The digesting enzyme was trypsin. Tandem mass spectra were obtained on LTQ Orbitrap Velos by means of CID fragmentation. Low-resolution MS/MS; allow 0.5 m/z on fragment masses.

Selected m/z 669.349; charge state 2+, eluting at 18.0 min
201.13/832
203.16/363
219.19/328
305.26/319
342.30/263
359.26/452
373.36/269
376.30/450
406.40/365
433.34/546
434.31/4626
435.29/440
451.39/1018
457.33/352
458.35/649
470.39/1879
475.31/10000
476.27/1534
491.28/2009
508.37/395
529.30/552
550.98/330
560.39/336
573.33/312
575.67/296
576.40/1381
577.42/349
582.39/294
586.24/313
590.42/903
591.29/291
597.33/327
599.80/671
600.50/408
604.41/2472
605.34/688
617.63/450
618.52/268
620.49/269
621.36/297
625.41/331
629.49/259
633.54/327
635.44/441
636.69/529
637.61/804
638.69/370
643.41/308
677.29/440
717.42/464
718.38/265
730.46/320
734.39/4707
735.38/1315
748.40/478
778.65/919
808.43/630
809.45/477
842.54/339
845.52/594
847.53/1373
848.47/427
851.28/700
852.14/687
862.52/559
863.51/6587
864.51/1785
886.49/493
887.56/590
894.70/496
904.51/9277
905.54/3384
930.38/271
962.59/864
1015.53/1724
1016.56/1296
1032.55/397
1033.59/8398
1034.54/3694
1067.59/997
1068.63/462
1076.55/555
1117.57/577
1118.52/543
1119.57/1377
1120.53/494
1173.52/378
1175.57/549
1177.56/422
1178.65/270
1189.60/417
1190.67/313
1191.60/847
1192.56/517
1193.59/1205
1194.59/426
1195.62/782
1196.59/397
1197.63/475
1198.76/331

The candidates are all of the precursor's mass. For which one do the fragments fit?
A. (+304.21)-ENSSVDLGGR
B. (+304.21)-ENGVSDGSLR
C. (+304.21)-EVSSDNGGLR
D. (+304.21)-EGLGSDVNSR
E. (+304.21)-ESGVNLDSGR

D ((+304.21)-EGLGSDVNSR).

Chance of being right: 99%
Labelled peaks: 376.30 -> y3, 406.40 -> a1, 434.31 -> b1, 435.29 -> b1 isotope, 457.33 -> y4-H2O, 475.31 -> y4, 476.27 -> y4 isotope, 491.28 -> b2, 573.33 -> y5-NH3, 576.40 -> a3, 590.42 -> y5, 591.29 -> y5 isotope, 604.41 -> b3, 605.34 -> b3 isotope, 633.54 -> a4, 643.41 -> b4-H2O, 677.29 -> y6, 717.42 -> y7-NH3, 718.38 -> y7-NH3 isotope, 730.46 -> b5-H2O, 734.39 -> y7, 735.38 -> y7 isotope, 748.40 -> b5, 845.52 -> b6-H2O, 847.53 -> y8, 848.47 -> y8 isotope, 863.51 -> b6, 864.51 -> b6 isotope, 886.49 -> y9-H2O, 904.51 -> y9, 905.54 -> y9 isotope, 962.59 -> b7, 1076.55 -> b8